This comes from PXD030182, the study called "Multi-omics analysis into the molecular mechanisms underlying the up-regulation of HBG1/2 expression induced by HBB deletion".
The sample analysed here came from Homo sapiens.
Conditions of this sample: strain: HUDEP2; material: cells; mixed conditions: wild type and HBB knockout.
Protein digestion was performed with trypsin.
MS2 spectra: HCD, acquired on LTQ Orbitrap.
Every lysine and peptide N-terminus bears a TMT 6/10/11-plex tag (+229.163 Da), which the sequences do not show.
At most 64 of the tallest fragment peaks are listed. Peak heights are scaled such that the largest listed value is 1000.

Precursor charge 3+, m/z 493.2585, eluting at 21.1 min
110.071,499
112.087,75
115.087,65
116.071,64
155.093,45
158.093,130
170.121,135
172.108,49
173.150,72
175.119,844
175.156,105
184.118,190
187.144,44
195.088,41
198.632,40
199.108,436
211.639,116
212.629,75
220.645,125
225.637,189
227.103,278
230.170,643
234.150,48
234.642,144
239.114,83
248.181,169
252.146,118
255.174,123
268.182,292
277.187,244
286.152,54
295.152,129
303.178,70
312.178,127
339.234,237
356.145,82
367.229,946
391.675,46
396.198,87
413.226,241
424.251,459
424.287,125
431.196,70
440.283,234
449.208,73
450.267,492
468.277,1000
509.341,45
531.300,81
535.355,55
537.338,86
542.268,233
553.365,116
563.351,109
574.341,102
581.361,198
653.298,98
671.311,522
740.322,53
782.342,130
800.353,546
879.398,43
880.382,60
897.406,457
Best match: HTIPEEETHR [almost certain, 99%]
PTMs: only the fixed ones; Monoisotopic mass: 1476.7524 Da; Intensity explained: 75%; Organism: Homo sapiens
Explained peaks: 468.277: b2, 367.229: b1, 175.119: y1, 230.170: intact tag, 800.353: y6, 671.311: y5, 110.071: immonium H, 450.267: b2-18, 897.406: y7, 199.108: int PE-28, 227.103: int PE, 413.226: y3, 339.234: a1, 440.283: a2, 542.268: y4, 581.361: b3, 184.118: b1^2, 225.637: b2-18^2, 234.642: b2^2, 782.342: y6-18, 158.093: y1-17, 295.152: y2-17, 312.178: y2, 553.365: a3, 563.351: b3-18, 653.298: y5-18, 396.198: y3-17, 239.114: int TH, 356.145: int PEE, 112.087: immonium R-17, 449.208: y7^2, 880.382: y7-17, 391.675: y6-18^2, 879.398: y7-18